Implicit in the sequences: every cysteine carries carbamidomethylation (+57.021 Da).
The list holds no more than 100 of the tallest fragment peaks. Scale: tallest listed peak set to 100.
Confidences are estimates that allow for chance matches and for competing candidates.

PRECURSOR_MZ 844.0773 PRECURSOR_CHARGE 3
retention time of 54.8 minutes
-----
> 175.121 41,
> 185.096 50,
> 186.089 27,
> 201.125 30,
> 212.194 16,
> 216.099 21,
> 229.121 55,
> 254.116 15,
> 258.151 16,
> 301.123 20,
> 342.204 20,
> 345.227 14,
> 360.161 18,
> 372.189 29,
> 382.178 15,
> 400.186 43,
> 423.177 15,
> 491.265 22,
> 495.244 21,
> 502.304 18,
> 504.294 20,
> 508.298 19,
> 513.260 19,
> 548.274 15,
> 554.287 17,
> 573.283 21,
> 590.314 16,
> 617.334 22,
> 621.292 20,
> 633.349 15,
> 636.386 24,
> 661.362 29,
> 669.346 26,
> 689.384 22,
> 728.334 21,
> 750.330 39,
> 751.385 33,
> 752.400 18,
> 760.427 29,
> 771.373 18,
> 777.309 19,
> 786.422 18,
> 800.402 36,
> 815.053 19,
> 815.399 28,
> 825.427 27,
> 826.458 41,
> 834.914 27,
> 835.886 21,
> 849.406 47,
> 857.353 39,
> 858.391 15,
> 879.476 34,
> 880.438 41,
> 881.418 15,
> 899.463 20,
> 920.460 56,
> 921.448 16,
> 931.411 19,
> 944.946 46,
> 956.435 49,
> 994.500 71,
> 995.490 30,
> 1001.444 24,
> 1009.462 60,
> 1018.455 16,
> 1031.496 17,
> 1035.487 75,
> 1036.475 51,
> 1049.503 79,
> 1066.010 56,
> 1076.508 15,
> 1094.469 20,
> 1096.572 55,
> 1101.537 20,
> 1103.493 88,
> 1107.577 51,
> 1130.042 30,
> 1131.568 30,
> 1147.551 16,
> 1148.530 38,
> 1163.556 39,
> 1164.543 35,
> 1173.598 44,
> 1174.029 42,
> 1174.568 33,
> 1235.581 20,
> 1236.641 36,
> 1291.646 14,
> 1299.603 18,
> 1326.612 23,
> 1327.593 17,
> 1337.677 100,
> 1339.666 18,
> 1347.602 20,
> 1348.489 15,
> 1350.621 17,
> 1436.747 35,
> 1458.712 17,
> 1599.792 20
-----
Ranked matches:
1) SPSGALEECYVTEIDQDKYAVR	0.99
Modifications: only the fixed ones | Molecular formula: C108H168N28O40S | Explained intensity: 36% | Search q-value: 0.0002 | Taxon: Homo sapiens | Observed mass: 2529.210 Da
Fragment matches: 1337.68 y11, 994.50 y8, 1009.46 y16^2, 1066.01 y17^2, 1107.58 y9, 185.10 b2, 944.95 y15^2, 400.19 b5, 880.44 y14^2, 175.12 y1, 800.40 y13^2, 1236.64 y10, 1164.54 y20-H2O^2, 1436.75 y12, 879.48 y7, 1130.04 y19^2, 372.19 a5, 669.35 y11^2, 636.39 y5, 491.27 y4-NH3, 216.10 internal SGA, 1599.79 y13, 1094.47 b10, 1101.54 y18^2, 508.30 y4, 815.05 y21^3, 513.26 b6, 554.29 y9^2, 382.18 b5-H2O, 254.12 b3-H2O, 345.23 y3

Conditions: Species: Homo sapiens. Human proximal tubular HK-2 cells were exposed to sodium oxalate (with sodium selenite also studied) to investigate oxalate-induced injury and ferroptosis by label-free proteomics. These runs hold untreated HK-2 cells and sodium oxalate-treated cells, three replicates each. Experimental condition: strain: HK-2; material: cells. Cleaved with trypsin. Instrument: Q Exactive, HCD.